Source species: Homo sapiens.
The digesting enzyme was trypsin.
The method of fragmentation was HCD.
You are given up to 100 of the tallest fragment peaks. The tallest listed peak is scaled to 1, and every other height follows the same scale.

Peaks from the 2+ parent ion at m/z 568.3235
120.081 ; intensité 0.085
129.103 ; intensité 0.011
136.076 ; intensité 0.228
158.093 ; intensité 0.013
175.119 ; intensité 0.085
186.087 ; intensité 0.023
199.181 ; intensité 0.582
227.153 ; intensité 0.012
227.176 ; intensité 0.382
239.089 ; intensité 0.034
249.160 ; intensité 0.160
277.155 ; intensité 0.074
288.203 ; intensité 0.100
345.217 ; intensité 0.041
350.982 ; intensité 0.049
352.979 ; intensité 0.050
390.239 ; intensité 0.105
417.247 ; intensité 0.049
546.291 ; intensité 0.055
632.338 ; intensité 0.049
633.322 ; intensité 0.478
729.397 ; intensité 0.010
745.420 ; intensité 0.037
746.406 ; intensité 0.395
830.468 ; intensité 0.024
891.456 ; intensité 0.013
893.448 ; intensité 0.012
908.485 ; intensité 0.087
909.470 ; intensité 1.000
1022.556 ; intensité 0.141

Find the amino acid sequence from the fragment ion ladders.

Since the precursor at m/z 568.3235 has charge 2+, its neutral mass is 1134.632 Da.

In the y series, reading runs from the C-terminus and begins at water plus a proton (19.018):
y1 175.119: +156.101 = R
y2 288.203: +113.084 = L/I
y3 417.247: +129.044 = tentatively E
y4 546.291: +129.044 = E
y5 633.322: +87.031 = S
y6 746.406: +113.084 = L/I
y7 909.470: +163.064 = Y
y8 1022.556: +113.086 = L/I
From: last y ion; to: whole peptide (MH+); difference: 113.08 = L/I

b series from the N-terminal end, starting value H+ (1.007):
b2 227.176: +226.169 = tentatively L/I + L/I
b3 390.239: +163.063 = Y

Putting the steps together: LLYLSE[gap 129.044]LR. This is not a full sequence. Mass does not tell L from I, so L stands for either.

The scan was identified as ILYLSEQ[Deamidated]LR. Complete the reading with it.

129.044 Da is Q[Deamidated], whose residues add up to 129.043.
Calculated mass 1134.628 Da; observed 1134.632 Da.

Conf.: very strong
Fragment ions: y1 +R 175.119; y2 +L 288.203; y3 +Q[Deamidated] 417.247; y4 +E 546.291; y5 +S 633.322; y6 +L 746.406; y7 +Y 909.470; y8 +L 1022.556; b2 +IL 227.176; b3 +Y 390.239; y1-NH3 158.093; y7-H2O 891.456; a2 199.181; int LY-CO 249.160; int LY 277.155; immonium Y 136.076